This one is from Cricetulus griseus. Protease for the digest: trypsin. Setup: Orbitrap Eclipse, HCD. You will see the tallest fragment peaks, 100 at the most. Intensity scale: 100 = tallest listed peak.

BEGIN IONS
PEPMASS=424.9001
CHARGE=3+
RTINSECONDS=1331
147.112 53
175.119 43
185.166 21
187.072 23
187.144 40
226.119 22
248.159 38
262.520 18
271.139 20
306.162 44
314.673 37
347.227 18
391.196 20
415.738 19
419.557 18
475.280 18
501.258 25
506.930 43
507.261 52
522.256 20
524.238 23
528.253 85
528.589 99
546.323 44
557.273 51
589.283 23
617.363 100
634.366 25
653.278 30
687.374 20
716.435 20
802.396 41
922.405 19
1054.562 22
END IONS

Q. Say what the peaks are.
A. {"147.11": "y1 +K", "248.16": "y2 +T", "347.23": "y3 +V", "475.28": "y4 +Q", "546.32": "y5 +A", "617.36": "y6 +A", "716.44": "y7 +V", "187.07": "b2 +AD", "557.27": "b5 +KNQ", "391.20": "b8-17^2", "271.14": "int. AAQ"}

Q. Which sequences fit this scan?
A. ADKNQVAAQVTK
Match probability: 99%

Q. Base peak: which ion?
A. The peak at m/z 617.363 comes from y6, that is, the last 6 residues (AAQVTK), charge 1+.